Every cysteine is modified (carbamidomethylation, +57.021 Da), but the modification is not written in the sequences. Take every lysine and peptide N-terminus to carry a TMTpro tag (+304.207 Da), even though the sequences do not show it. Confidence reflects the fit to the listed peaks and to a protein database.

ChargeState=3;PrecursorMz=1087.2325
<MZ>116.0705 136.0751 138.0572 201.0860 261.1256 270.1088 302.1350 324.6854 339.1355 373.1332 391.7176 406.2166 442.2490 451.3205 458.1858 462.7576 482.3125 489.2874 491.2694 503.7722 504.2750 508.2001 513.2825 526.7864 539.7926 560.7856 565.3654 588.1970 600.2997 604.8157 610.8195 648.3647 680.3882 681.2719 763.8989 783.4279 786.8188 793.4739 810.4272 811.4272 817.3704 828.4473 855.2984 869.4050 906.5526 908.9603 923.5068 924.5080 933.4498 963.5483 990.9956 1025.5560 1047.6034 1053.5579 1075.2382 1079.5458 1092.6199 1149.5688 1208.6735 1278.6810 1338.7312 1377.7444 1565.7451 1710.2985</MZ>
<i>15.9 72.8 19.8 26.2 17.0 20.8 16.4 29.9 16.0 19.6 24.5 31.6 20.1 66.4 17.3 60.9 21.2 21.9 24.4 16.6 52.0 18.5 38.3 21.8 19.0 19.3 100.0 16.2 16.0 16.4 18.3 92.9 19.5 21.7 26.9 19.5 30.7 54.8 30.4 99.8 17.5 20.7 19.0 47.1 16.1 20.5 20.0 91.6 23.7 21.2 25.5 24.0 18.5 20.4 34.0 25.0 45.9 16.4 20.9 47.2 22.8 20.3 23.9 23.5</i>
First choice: TGNAYLTAELSTPDGSVADGEILDNK, 99%
Mods: only the fixed ones
Chemical formula: C128[13C]14H229N31[15N]4O51
Precursor error: +0.1 ppm
Share of listed intensity explained: 46%
Bonds covered: 13 of 25
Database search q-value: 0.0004
Precursor neutral mass: 3258.676 Da
Order taken from the database: T1-A4, A8-L10, S11-S16, A18-D19, G20-E21
Peaks accounted for:
565.37,y2
811.43,b5
648.36,b4
924.51,b6
136.08,Y immonium
451.32,y1
793.47,y4
1278.68,y9
1092.62,y7
201.09,internal-AE
1025.56,b7
1338.73,b10
270.11,internal-PDG
908.96,y15-H2O++
1377.74,y10
373.13,internal-ADGE
783.43,a5
680.39,y3
302.14,internal-TAE
906.55,y5

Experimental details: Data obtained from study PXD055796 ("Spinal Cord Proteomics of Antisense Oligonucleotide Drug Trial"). Material from Homo sapiens was analysed. Conditions of this sample: run type: fraction series; material: spinal cord tissue; extract: high-pH reversed-phase peptide fraction; fraction: 57. Digestion enzyme: trypsin. These are HCD spectra acquired on Orbitrap Astral.